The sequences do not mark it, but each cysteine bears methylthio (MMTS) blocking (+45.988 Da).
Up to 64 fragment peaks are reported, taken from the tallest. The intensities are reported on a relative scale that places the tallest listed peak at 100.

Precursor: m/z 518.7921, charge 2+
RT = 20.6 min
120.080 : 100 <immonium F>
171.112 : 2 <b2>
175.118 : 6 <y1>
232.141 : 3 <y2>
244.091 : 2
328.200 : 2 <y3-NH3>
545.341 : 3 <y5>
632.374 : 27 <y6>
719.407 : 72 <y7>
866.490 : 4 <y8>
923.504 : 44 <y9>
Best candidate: LGFSSSLLGR
Assignment confidence: 99%

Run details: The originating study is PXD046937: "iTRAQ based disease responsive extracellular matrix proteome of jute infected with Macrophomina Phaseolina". The sample derives from Corchorus olitorius. Conditions of this sample: run type: fraction series; material: seedling extracellular matrix; extract: CaCl2-extracted cell wall proteins; itraq mix: uninfected control (114), Macrophomina phaseolina infected 24 h (115), 48 h (116), 96 h (117); fraction: SCX fraction 8. Proteolytic enzyme: trypsin. Acquired on TripleTOF 6600.